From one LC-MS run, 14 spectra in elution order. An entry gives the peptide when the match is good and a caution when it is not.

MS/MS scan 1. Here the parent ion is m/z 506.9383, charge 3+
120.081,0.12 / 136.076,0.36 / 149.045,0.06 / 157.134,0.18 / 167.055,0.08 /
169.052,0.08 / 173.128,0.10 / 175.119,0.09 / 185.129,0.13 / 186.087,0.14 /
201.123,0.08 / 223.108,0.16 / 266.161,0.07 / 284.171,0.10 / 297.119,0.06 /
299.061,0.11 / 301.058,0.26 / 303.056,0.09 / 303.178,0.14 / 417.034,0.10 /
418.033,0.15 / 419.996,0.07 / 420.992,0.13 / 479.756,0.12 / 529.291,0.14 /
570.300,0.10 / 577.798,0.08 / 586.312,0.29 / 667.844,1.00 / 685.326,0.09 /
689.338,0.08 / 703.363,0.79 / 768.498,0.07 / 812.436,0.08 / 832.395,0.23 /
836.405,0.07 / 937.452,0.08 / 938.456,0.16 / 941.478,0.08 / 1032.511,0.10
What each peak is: 667.844 y11++; 703.363 y12++; 136.076 Imm-Y; 586.312 y10++; 157.134 a2; 529.291 y9++; 303.178 y2; 185.129 b2; 479.756 y8++; 175.119 y1; 812.436 y7-NH3; 941.478 y8-NH3; 577.798 y10-NH3++
Best match: IAYNVEAARVEQR (almost certain, 98%)
Modified residues: none
Calculated mass: 1517.7950 Da
Intensity explained: 54%
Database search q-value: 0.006
From protein: DNA-directed RNA polymerase subunit alpha (rpoA, P0A7Z6)
Species: Escherichia coli

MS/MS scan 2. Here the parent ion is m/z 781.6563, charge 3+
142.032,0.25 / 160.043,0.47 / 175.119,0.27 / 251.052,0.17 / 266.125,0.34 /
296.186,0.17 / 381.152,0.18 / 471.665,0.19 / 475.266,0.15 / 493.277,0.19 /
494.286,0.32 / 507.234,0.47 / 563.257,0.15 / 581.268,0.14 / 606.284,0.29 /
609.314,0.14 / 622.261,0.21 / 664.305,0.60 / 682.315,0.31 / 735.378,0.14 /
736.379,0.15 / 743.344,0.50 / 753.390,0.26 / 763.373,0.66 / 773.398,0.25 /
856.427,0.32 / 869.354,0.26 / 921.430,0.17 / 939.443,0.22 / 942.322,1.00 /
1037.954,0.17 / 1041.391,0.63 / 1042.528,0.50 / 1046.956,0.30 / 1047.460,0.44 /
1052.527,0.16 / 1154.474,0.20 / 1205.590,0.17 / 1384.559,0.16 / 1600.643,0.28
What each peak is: none
Best match: no confident match

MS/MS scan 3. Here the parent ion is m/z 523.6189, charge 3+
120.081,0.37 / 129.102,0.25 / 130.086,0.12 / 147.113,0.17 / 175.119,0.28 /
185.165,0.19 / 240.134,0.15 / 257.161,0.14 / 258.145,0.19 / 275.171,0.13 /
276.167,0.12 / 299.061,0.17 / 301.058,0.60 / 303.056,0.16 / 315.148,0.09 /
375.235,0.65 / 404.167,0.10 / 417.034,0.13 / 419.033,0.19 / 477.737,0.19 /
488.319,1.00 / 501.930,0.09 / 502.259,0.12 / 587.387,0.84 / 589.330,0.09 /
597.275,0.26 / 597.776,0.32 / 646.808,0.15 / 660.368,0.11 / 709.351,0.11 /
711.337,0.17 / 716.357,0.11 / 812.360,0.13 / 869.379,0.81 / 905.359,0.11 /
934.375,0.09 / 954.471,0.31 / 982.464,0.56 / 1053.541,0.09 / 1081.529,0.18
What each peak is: 488.319 y4; 587.387 y5; 869.379 b7; 375.235 y3; 982.464 b8; 120.081 Imm-F; 954.471 a8; 175.119 y1; 1081.529 b9; 812.360 b6; 276.167 y2; 1053.541 a9
Best match: FYRSEEGIVLVTR (almost certain, 98%)
Modified residues: none
Calculated mass: 1567.8358 Da
Intensity explained: 53%
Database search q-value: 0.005
From protein: Glucose-1-phosphate adenylyltransferase (glgC, P0A6V3)
Species: Escherichia coli

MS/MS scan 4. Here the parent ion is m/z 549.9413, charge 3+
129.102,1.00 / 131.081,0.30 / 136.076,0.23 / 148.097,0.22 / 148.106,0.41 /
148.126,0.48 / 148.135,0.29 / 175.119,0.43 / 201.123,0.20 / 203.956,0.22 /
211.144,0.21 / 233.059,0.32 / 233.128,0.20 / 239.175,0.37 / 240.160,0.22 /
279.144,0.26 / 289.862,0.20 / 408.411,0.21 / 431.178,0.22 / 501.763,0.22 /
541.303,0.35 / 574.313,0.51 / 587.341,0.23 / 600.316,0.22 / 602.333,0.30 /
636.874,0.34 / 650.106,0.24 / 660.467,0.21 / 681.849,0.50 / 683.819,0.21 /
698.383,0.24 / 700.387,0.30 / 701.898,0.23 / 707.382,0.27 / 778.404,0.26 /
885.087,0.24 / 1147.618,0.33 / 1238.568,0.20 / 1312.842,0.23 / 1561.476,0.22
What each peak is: none
Best match: not identified

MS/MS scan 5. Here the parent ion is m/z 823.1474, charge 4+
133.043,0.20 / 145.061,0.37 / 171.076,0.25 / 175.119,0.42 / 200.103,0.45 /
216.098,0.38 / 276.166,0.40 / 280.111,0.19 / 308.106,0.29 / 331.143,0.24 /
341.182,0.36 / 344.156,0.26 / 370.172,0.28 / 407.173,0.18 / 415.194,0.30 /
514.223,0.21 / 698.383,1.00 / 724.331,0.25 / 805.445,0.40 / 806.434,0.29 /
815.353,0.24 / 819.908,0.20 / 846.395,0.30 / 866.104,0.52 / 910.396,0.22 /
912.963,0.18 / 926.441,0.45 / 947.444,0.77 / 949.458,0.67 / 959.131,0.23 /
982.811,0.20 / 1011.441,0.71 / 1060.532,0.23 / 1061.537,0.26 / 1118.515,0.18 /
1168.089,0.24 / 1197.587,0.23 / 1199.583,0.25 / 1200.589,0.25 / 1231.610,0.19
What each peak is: 947.444 y9-CH4SO; 1011.441 y9; 949.458 b18-NH3++; 175.119 y1; 276.166 y2; 216.098 b3; 145.061 b2; 341.182 internal-PDK; 846.395 y8-CH4SO; 415.194 b5; 344.156 b4; 1061.537 y10-CH4SO M+1; 724.331 y6; 1199.583 y21++; 331.143 internal-AVC(+57.02); 959.131 y25+++; 1060.532 y10-CH4SO; 1197.587 y11-CH4SO; 910.396 y8; 133.043 Imm-C(cam); 982.811 y26+++; 407.173 internal-VC(+57.02)F
Best match: SGAQAVC(+57.02)FAPDKQQVDVINHLTGEAM(+15.99)TETR (highly likely, 90%)
Modified residues: carbamidomethylation on C7 and oxidation on M26
Calculated mass: 3288.5503 Da
Intensity explained: 56%
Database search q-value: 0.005
From protein: Glyoxalase ElbB (elbB, P0ABU5)
Species: Escherichia coli

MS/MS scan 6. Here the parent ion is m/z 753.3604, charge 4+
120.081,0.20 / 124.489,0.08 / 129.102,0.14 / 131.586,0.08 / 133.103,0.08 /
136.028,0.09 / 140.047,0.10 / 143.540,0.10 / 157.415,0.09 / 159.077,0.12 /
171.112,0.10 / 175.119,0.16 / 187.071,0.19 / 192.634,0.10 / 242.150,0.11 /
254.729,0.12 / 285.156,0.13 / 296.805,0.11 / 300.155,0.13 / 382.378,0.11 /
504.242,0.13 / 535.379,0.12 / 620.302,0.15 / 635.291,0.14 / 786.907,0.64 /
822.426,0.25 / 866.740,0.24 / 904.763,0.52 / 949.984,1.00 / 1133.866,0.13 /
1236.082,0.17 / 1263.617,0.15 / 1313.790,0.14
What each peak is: 866.740 y23+++; 120.081 Imm-F; 187.071 b2; 175.119 y1; 620.302 y5; 635.291 y11++; 504.242 y9++; 300.155 b3; 159.077 a2
Best match: DALLENVTVREDGTIDFDDGSKTENTR (highly likely, 90%)
Modified residues: none
Calculated mass: 3009.4163 Da
Intensity explained: 24%
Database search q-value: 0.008
From protein: Phosphoenolpyruvate carboxykinase (ATP) (pckA, Q8X733)
Species: Escherichia coli

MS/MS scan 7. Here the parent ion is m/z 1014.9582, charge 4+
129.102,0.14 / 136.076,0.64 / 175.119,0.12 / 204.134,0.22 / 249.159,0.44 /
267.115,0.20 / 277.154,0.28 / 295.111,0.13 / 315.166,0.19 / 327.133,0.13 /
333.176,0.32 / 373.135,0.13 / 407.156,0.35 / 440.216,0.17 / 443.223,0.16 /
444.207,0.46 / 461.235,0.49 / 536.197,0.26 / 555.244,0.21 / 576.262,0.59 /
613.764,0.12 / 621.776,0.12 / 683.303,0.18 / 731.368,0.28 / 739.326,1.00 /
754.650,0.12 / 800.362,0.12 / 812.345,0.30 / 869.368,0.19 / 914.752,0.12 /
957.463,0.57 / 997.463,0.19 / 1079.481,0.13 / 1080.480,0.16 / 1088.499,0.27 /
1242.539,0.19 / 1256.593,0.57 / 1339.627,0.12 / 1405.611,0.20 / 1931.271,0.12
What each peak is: 136.076 Imm-Y; 1256.593 y12; 957.463 y9; 407.156 internal-ENY; 731.368 y7; 1088.499 y10; 1405.611 b11; 267.115 a2; 1242.539 b10; 315.166 internal-GEK; 440.216 internal-YYI; 443.223 internal-GEKQ; 1080.480 b9 M+1; 1079.481 b9; 295.111 b2; 1339.627 y13-CH4SO; 175.119 y1; 621.776 b10++
Best match: MYGEKQENVYYYITTLNENYHM(+15.99)PAMPEGAEEGIR (highly likely, 90%)
Modified residues: oxidation on M22
Calculated mass: 4055.8016 Da
Intensity explained: 43%
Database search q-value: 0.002
From protein: Pyruvate dehydrogenase E1 component (aceE, P0AFG9)
Species: Escherichia coli

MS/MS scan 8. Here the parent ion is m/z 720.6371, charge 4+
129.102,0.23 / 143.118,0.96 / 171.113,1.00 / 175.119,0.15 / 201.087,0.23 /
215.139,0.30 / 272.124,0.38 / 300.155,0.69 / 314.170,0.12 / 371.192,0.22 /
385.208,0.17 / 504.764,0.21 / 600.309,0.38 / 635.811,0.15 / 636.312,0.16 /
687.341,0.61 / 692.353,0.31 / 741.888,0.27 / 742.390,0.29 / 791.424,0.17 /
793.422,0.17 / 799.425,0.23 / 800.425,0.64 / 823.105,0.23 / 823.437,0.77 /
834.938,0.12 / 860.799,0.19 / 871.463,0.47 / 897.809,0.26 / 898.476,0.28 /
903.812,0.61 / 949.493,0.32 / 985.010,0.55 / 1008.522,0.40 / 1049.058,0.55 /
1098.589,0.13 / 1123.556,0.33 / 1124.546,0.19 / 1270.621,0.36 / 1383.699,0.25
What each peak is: 171.113 b2; 143.118 a2; 300.155 b3; 800.425 y7; 687.341 y6; 903.812 y26+++; 1049.058 y20++; 985.010 y19++; 871.463 y8; 1008.522 y9; 600.309 y5; 272.124 internal-AEA; 1270.621 y11; 1123.556 y10; 949.493 y18++; 692.353 y12++; 742.390 y13++ M+1; 741.888 y13++; 1383.699 y12; 201.087 internal-AE; 823.105 y24+++; 799.425 y23+++; 371.192 internal-AEAV; 504.764 y9++; 860.799 y25+++; 791.424 y14++; 385.208 internal-IAEA; 636.312 y11++ M+1; 175.119 y1; 635.811 y11++; 1098.589 y21++; 314.170 internal-EIA; 834.938 y15++
Best match: AVEIAEAVKATGASVVLFDHALSPAQER (almost certain, 99%)
Modified residues: none
Calculated mass: 2878.5189 Da
Intensity explained: 84%
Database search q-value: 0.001
From protein: GTPase HflX (hflX, P25519)
Species: Escherichia coli

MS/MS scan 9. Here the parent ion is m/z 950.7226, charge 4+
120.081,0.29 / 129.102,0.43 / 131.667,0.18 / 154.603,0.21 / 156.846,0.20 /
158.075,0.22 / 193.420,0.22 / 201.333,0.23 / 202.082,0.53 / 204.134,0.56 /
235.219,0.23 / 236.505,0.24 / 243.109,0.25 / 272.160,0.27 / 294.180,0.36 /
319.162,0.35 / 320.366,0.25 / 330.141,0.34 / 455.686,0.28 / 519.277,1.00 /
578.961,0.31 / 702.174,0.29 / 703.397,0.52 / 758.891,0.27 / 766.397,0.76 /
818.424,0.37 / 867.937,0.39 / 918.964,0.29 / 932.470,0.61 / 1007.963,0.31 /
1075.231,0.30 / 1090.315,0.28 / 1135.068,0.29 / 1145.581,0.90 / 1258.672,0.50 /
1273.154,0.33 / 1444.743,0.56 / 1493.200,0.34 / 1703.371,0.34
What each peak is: 519.277 y5; 1145.581 y11; 932.470 y9; 204.134 y2; 1444.743 y13; 202.082 b2; 703.397 y7; 1258.672 y12; 129.102 y1-H2O; 818.424 y8; 319.162 y3; 330.141 b3; 120.081 Imm-F; 272.160 internal-TGL; 243.109 internal-NQ
Best match: SNQM(+15.99)TGLFSTIDEKTSQEKLTWLNVNDALSIDGK (highly likely, 90%)
Modified residues: oxidation on M4
Calculated mass: 3798.8622 Da
Intensity explained: 51%
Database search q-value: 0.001

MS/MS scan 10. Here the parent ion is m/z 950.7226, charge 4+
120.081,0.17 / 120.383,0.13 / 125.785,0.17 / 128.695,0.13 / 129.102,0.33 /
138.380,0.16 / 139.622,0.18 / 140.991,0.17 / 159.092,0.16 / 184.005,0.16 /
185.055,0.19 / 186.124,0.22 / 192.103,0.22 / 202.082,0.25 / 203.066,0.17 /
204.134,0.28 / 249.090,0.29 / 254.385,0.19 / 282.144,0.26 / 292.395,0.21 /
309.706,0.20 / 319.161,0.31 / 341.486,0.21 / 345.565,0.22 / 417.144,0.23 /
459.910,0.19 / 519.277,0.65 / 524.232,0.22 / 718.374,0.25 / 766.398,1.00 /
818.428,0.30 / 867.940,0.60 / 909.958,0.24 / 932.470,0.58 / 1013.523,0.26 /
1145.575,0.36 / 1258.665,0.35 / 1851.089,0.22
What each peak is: 519.277 y5; 932.470 y9; 1145.575 y11; 1258.665 y12; 129.102 y1-H2O; 319.161 y3; 818.428 y8; 204.134 y2; 1013.523 y10-H2O; 202.082 b2; 186.124 y2-H2O; 185.055 b2-NH3; 120.081 Imm-F; 159.092 Imm-W
Best match: SNQM(+15.99)TGLFSTIDEKTSQEKLTWLNVNDALSIDGK (about even, 60%)

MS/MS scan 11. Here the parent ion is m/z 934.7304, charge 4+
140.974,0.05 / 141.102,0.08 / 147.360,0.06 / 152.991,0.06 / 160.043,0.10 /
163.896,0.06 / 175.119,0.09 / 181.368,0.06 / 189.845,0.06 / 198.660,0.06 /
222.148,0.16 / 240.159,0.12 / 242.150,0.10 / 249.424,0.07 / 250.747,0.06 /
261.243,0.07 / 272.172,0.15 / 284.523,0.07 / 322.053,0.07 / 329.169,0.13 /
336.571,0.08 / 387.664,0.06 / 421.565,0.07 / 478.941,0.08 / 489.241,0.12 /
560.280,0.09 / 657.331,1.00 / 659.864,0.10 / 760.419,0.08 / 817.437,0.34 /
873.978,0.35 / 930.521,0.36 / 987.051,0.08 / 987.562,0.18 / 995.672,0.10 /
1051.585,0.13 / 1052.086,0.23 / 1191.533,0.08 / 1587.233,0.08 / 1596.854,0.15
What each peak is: none
Best match: no peptide assigned

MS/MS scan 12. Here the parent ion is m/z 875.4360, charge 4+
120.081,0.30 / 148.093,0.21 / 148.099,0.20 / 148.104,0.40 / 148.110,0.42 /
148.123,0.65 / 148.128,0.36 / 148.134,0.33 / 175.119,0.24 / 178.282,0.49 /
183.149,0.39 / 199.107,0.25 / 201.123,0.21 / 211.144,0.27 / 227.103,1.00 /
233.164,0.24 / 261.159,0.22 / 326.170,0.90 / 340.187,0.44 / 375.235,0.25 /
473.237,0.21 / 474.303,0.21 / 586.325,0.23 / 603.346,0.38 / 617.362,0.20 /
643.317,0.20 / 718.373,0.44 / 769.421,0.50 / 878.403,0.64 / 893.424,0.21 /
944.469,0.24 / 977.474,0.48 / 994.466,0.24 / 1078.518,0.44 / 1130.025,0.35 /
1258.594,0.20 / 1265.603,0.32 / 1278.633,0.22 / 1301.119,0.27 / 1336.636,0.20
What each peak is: none
Best match: unassigned

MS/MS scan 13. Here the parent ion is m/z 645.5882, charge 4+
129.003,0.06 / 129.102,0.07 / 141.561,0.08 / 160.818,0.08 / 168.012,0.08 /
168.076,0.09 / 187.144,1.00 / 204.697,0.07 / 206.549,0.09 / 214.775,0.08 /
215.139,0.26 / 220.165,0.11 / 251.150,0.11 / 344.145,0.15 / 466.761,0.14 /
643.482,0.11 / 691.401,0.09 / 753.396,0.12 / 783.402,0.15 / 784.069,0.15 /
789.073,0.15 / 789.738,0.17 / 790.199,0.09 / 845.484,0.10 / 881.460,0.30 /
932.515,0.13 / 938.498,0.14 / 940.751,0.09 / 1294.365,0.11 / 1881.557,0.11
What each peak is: 187.144 a2; 881.460 y15++; 215.139 b2; 344.145 internal-EDV; 789.073 y20+++; 466.761 y8++; 932.515 y8; 251.150 internal-IH; 845.484 y7
Best match: TIEDVFIHLLSDTYSAEKQLTR (about even, 60%)

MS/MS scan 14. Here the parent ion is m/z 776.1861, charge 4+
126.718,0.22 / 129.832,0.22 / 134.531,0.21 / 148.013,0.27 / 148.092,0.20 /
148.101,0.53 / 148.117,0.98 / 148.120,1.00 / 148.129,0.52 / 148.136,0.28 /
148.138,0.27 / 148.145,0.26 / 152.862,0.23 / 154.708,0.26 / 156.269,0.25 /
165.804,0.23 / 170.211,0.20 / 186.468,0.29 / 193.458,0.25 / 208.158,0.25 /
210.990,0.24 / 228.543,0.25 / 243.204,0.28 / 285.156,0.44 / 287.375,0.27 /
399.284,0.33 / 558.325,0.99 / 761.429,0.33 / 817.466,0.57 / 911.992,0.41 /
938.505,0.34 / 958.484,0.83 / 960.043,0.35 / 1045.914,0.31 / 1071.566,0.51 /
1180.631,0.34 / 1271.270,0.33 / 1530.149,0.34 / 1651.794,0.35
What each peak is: 558.325 y5; 958.484 b10; 817.466 y15++; 1071.566 b11; 285.156 internal-LGN; 938.505 y9; 1180.631 y11
Best match: VGSKIDTEGALLGNIILQVLESHGVPTVNK (about even, 60%)

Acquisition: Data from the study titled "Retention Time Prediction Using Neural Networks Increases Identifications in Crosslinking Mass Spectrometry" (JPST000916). The sample material stems from Escherichia coli. The study develops a neural network (xiRT) to predict chromatographic retention times of crosslinked peptides and uses them to rescore crosslink identifications. Data come from a DSS-crosslinked E. coli lysate separated by SEC, SCX, hSAX and reversed-phase chromatography, and from a crosslinked Fanconi anaemia monoubiquitin ligase complex separated by SCX and reversed phase. Sample conditions: material: Fanconi anaemia monoubiquitin ligase complex; extract: SCX fractionation; fraction: SCX 16. Digestion of the proteins employed trypsin. Spectrometer: Q Exactive.